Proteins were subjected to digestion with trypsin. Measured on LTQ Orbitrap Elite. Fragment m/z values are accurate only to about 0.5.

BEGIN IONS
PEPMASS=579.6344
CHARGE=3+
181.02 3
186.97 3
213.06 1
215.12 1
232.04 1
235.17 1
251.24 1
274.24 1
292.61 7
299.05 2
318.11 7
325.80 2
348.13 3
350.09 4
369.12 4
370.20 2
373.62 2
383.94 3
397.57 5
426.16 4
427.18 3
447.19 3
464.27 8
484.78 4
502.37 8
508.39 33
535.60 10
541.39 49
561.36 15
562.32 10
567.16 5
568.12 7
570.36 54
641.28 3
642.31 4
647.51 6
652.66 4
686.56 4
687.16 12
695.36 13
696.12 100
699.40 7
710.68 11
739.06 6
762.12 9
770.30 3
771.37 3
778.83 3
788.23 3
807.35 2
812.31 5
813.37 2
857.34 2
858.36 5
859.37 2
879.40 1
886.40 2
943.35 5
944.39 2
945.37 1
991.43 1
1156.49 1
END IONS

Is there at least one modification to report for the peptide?
Modified: yes (a SILAC label on K3 and a heavy SILAC label on R14).

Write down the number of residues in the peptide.
A total of 14 residues.

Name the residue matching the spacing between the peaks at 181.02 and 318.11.
Subtraction gives 137.09, which matches the residue mass of histidine (H) (137.06).

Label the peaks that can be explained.
181.02 -> y1+ +R[Label:13C(6)], 318.11 -> y2+ +H, 447.19 -> y3+ +E, 292.61 -> y4++ +H, 350.09 -> y5++ +D, 812.31 -> y6+ +I, 943.35 -> y7+ +M, 1156.49 -> y9+ +NV, 647.51 -> y10++ +H, 696.12 -> y11++ +P, 762.12 -> y12++ +K[Label:2H(4)], 508.39 -> y12+++, 541.39 -> y13+++ +V, 695.36 -> b6+, 710.68 -> b12++, 778.83 -> b13++ +H, 567.16 -> y4-NH3+, 502.37 -> y12-H2O+++, 426.16 -> b4-H2O+, 186.97 -> a2+, 535.60 -> y13-H2O+++ or y13-NH3+++, 687.16 -> y11-NH3++ or y11-H2O++, 813.37 -> y6+ iso1, 944.39 -> y7+ iso1

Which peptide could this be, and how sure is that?
DVK[Label:2H(4)]PHNVMIDHEHR[Label:13C(6)] (0.99)

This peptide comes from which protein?
Casein kinase II subunit alpha (CSNK2A1, P68400), residues 156 to 169; it is shared, with other genes numbering 1.

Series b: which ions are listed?
b6, b12 and b13.

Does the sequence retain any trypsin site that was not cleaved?
It has none.

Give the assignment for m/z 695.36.
m/z 695.36 corresponds to b6+, i.e. the first 6 residues (DVKPHN), charge 1+.